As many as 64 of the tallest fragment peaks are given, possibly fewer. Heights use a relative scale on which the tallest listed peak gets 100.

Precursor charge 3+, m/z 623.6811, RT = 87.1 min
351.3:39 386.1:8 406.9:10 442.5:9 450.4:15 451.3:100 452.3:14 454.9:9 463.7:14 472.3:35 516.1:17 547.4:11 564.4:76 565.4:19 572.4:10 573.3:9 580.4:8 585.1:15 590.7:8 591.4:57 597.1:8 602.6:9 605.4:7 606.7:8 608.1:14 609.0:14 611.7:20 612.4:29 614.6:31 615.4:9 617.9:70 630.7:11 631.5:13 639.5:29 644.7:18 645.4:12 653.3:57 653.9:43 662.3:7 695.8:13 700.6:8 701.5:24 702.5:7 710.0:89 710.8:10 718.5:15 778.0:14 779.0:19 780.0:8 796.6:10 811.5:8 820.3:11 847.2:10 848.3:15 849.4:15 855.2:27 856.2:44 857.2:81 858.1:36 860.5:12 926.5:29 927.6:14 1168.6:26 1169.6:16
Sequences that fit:
1) (+304.21)-ELYTDNQHLK(+304.21)	firm
PTMs: a TMTpro tag on the N-terminus and a TMTpro tag on K10 | Monoisotopic mass: 1868.0289 Da | Mass error: -4.0 ppm | Intensity explained: 47% | Bond coverage: 8 of 9 | Protein: CDK5 regulatory subunit-associated protein 2 (CDK5RAP2, Q96SN8) | Measured neutral mass: 1868.021 Da
Labelled peaks: 451.3 is y1 +K(+304.21) | 564.4 is y2 +L | 701.5 is y3 +H | 351.3 is y3 2+ | 472.3 is y5 2+ +NQ | 580.4 is y7 2+ +TD | 662.3 is y8 2+ +Y | 718.5 is y9 2+ +L | 547.4 is b2 +(+304.21)-EL | 811.5 is b4 +YT | 1168.6 is b7 +DNQ | 585.1 is b7 2+ | 653.3 is b8 2+ +H | 710.0 is b9 2+ +L | 454.9 is b5-H2O 2+ | 926.5 is b5 or y5-NH3 | 617.9 is prec-H2O 3+ | 452.3 is y1 iso1 | 565.4 is y2 iso1 | 702.5 is y3 iso1 | 1169.6 is b7 iso1

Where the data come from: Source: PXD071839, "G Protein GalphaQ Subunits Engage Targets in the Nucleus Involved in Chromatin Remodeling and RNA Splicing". Organism: Homo sapiens. Enzyme: trypsin. MS2 spectra: CID, acquired on Orbitrap Fusion. Low-resolution MS/MS; allow 0.5 m/z on fragment masses.